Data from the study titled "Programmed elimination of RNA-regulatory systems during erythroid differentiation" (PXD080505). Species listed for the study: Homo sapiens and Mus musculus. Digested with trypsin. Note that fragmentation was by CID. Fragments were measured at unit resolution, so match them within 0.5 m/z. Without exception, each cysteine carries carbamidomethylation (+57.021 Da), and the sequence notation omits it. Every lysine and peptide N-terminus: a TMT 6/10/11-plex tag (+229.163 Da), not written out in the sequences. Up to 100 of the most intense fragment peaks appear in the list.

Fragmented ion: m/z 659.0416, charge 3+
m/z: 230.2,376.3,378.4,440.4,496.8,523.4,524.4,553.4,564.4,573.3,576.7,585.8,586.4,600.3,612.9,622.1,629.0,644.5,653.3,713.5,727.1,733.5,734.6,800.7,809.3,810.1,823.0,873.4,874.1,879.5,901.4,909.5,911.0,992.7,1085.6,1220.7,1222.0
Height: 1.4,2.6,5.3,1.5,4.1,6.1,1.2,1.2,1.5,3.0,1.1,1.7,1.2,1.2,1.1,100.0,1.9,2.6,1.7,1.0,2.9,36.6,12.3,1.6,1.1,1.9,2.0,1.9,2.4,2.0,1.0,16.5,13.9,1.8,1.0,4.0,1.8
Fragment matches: b8++ (622.1); y4+ (733.5); y4+ isotope (734.6); y2+ (523.4); b6++ (496.8); b10++ (727.1); y1+ (376.3); b5+ (879.5); y2+ isotope (524.4)
Proposed sequence: TFCQLILDPIFK with a sodium ion in place of a proton (+21.982 Da); the site is not settled [fairly confident]